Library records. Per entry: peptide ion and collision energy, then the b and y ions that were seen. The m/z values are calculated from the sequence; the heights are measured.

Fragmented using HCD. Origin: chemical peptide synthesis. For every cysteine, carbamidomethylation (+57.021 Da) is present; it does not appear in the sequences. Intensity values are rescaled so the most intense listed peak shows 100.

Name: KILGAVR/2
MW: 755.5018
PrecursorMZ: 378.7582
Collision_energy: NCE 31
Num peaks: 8
175.119 19 y1
242.186 4 b2
274.187 1 y2
345.224 2 y3
355.270 1 b3
402.246 26 y4
515.330 100 y5
628.414 43 y6

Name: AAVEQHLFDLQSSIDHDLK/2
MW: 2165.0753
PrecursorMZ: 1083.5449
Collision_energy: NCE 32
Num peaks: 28
143.081 8 b2
147.113 11 y1
242.150 27 b3
260.197 15 y2
371.193 25 b4
375.224 22 y3
499.251 23 b5
512.283 85 y4
627.310 38 y5
636.310 75 b6
749.394 76 b7
827.426 19 y7
834.423 19 y14(2+)
896.437 50 b16(2+)
914.458 37 y8
953.950 100 b17(2+)
1010.492 19 b18(2+)
1011.489 66 b9
1012.508 18 y17(2+)
1042.516 12 y9
1124.573 22 b10
1155.600 38 y10
1252.632 19 b11
1270.627 38 y11
1417.696 68 y12
1530.780 56 y13
1539.780 9 b14
1654.807 28 b15

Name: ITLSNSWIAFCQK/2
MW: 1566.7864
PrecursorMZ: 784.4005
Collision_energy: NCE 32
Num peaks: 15
147.113 11 y1
215.139 46 b2
275.171 13 y2
415.255 4 b4
435.202 60 y3
582.270 55 y4
653.308 100 y5
766.392 63 y6
802.409 2 b7
952.471 37 y7
1039.503 33 y8
1153.546 25 y9
1240.578 49 y10
1353.662 20 y11
1454.710 6 y12

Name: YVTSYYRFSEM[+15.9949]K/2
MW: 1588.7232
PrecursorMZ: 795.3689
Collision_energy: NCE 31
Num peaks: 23
147.113 18 y1
263.139 100 b2
294.148 40 y2
364.187 20 b3
451.219 5 b4
510.223 8 y4
570.263 5 y8(2+)
613.779 15 y9(2+)
614.282 12 b5
657.291 8 y5
664.303 77 y10(2+)
713.837 22 y11(2+)
813.392 12 y6
933.446 10 b7
976.456 25 y7
1080.515 5 b8
1139.519 22 y8
1167.547 10 b9
1226.551 30 y9
1296.589 38 b10
1327.599 80 y10
1426.667 5 y11
1443.625 5 b11

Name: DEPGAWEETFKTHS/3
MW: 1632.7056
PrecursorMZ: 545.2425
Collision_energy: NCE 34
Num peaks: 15
106.050 59 y1
243.109 36 y2
245.077 100 b2
344.156 29 y3
360.687 11 y6(2+)
425.209 8 y7(2+)
472.251 26 y4
582.770 26 y9(2+)
618.288 12 y10(2+)
619.320 24 y5
646.799 55 y11(2+)
695.325 35 y12(2+)
720.367 29 y6
849.410 25 y7
978.453 25 y8

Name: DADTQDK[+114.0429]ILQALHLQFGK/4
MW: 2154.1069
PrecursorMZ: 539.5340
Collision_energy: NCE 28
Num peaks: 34
147.113 6 y1
187.071 45 b2
204.134 4 y2
302.098 12 b3
351.203 6 y3
365.206 10 y6(2+)
385.561 5 y10(3+)
403.146 8 b4
421.748 3 y7(2+)
423.256 4 y11(3+)
444.688 6 b7(2+)
457.266 12 y8(2+)
479.261 4 y4
503.968 10 y12(3+)
521.296 46 y9(2+)
531.205 3 b5
542.310 11 y13(3+)
577.838 100 y10(2+)
584.997 7 y14(3+)
592.345 11 y5
618.679 39 y15(3+)
634.380 47 y11(2+)
646.231 6 b6
657.022 89 y16(3+)
680.701 8 y17(3+)
729.404 17 y6
755.449 6 y12(2+)
812.962 19 y13(2+)
842.488 9 y7
876.991 7 y14(2+)
888.369 21 b7
913.525 17 y8
1001.453 8 b8
1041.584 4 y9

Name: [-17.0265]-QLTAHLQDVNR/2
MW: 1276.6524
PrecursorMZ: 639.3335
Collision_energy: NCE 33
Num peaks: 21
175.119 23 y1
225.123 5 b2
289.162 12 y2
326.171 31 b3
388.230 55 y3
397.208 3 b4
441.233 85 y7(2+)
476.752 20 y8(2+)
503.257 32 y4
527.275 14 y9(2+)
534.267 75 b5
631.316 97 y5
647.351 19 b6
744.400 100 y6
775.410 8 b7
881.459 37 y7
890.437 17 b8
952.496 9 y8
989.505 4 b9
1053.544 2 y9
1103.548 3 b10

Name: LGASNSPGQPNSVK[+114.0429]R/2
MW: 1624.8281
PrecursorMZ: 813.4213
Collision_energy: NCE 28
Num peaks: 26
171.113 3 b2
175.119 8 y1
242.150 2 b3
329.182 3 b4
417.257 7 y2
443.225 5 b5
516.325 4 y3
530.257 14 b6
548.797 19 y9(2+)
592.313 5 y10(2+)
603.357 4 y4
649.334 3 y11(2+)
684.331 5 b8
692.850 8 y12(2+)
717.400 1 y5
728.369 6 y13(2+)
756.879 5 y14(2+)
812.390 14 b9
814.453 88 y6
942.512 6 y7
999.533 9 y8
1096.586 100 y9
1183.618 21 y10
1209.586 2 b13
1297.661 7 y11
1451.724 2 b14